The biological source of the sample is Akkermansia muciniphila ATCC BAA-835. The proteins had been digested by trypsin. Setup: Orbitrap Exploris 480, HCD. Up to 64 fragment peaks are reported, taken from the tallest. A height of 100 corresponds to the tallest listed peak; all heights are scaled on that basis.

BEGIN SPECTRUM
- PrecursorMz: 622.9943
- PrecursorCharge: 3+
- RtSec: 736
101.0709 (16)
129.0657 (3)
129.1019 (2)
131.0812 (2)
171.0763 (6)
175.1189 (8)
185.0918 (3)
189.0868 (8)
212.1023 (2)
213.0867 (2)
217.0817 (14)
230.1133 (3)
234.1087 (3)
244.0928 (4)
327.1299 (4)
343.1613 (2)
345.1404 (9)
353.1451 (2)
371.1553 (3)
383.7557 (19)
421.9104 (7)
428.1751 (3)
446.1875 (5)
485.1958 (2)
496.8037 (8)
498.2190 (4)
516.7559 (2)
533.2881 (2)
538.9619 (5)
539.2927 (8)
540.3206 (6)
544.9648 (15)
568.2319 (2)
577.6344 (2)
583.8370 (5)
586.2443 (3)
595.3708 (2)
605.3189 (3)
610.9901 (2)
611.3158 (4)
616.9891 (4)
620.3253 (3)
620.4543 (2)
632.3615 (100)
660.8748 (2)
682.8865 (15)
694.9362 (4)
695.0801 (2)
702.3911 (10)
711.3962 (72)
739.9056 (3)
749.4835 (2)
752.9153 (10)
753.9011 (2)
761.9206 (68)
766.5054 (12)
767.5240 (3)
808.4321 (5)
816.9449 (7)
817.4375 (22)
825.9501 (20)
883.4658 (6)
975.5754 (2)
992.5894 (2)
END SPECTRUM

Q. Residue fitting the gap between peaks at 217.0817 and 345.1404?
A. That is a gap of 128.0587, so it matches glutamine (Q) (residue mass 128.0586).

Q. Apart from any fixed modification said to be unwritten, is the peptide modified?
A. No modifications to list.

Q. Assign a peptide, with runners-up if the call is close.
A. TDQTGTPSSPEPPKLRR
Confidence: 0.99

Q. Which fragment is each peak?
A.
101.07  immonium Q
175.12  y1
185.09  int. PS
189.09  a2
212.10  int. QT-18
217.08  b2
230.11  int. QT
244.09  int. DQ
327.13  b3-18
343.16  int. GTPS
345.14  b3
383.76  y6^2+
428.18  b4-18
446.19  b4
485.20  b5-18
496.80  y8^2+
498.22  int. PSSPE
540.32  y9^2+
583.84  y10^2+
586.24  b6-18
616.99  p-18^3+
632.36  y11^2+
682.89  y12^2+
702.39  y13-18^2+
711.40  y13^2+
749.48  y6-17
752.92  y14-18^2+
761.92  y14^2+
766.51  y6
816.94  y15-18^2+
817.44  y15-17^2+
825.95  y15^2+
883.47  y16^2+
975.58  y8-17

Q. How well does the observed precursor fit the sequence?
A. Since the calculated m/z is 622.9938, the error works out to +0.8 ppm.

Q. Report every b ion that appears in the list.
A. b2, b3 and b4.